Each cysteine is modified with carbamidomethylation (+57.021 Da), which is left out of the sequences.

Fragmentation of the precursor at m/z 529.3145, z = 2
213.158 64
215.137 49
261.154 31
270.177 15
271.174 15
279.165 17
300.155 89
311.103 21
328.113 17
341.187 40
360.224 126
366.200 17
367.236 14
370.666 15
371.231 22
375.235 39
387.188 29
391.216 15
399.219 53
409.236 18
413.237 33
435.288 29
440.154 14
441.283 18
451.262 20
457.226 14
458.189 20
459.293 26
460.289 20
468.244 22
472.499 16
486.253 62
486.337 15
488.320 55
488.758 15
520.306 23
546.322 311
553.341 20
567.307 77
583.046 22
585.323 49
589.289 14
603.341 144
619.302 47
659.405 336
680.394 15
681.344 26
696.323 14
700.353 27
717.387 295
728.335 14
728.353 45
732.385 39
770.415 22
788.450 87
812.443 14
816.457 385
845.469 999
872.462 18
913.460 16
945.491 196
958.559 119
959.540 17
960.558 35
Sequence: VLGELSVVGGK (prob. 99%)
Formula: C47H84N12O15
Precursor mass error: -3.3 ppm
Explained intensity: 52%
Cleavages seen: 8 of 10
Protein match: Serine/threonine-protein kinase TOR2 (TOR2, P32600)
Protein positions: 783-793
Protein's organism: Saccharomyces cerevisiae
Precursor neutral mass: 1056.614 Da
Residues the ladder does not order: G9-K11
Interpreted peaks: 261.154 is y3, 360.224 is y4, 459.293 is y5, 546.322 is y6, 659.405 is y7, 788.450 is y8, 845.469 is y9, 958.559 is y10, 213.158 is b2, 270.177 is b3, 399.219 is b4, 680.394 is b7-H2O, 520.306 is parent-H2O²⁺, 300.155 is int. LGE, 387.188 is int. GELS, 413.237 is int. LGEL

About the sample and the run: The sample material stems from Saccharomyces cerevisiae. Recorded for this sample: strain: BY4741; material: isolated vacuoles; genotype: vps35 deletion; time: stationary phase. The sample was digested using trypsin. MS/MS acquired on timsTOF Pro.